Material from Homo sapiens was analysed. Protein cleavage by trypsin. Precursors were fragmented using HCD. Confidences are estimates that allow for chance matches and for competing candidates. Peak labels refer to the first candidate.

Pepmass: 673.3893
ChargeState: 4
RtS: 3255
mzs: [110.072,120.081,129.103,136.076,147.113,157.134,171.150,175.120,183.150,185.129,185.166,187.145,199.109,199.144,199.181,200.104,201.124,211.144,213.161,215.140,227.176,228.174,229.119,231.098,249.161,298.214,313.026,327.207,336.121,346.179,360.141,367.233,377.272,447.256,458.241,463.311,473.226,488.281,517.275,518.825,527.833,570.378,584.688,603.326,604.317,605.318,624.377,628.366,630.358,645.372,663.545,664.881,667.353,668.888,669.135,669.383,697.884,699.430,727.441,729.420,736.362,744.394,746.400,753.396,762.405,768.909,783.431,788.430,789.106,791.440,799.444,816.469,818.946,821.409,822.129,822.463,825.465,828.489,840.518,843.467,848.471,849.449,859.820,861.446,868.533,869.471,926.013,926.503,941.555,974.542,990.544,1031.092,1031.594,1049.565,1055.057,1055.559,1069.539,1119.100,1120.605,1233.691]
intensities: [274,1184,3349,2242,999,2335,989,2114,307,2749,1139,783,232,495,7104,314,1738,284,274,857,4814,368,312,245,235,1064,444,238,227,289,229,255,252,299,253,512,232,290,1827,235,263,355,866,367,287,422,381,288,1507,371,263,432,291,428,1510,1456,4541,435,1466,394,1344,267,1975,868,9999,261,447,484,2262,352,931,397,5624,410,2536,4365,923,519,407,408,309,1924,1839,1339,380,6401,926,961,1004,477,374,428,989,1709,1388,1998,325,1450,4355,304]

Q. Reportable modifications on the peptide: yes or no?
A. Nope.

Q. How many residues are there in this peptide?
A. It contains 22 residues.

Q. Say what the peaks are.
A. 175.120 = y1, 517.275 = y4, 630.358 = y5, 697.884 = y11 2+, 762.405 = y12 2+, 818.946 = y13 2+, 869.471 = y14 2+, 926.013 = y15 2+, 990.544 = y16 2+, 1055.057 = y17 2+, 1119.100 = y18 2+, 746.400 = y18 3+, 789.106 = y19 3+, 822.129 = y20 3+, 859.820 = y21 3+, 227.176 = b2, 840.518 = b7, 527.833 = b9 2+, 1031.092 = b17 2+, 604.317 = y9-NH3 2+, 753.396 = y12-H2O 2+, 518.825 = b9-H2O 2+, 199.181 = a2, 668.888 = p-H2O 4+, 669.135 = p-NH3 4+, 185.166 = int LV-CO, 187.145 = int LT-CO, 201.124 = int VE-CO, 213.161 = int LV, 215.140 = int LT, 228.174 = int VK, 229.119 = int VE, 327.207 = int INV, 473.226 = int EELT, 120.081 = imm(F), 136.076 = imm(Y), 669.383 = p-NH3 4+ isotope, 822.463 = y20 3+ isotope, 1031.594 = b17 2+ isotope, 1055.559 = y17 2+ isotope

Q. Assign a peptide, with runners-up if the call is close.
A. ILVKKEELTLEGIRQFYINVER
Reliability: near certain, 99%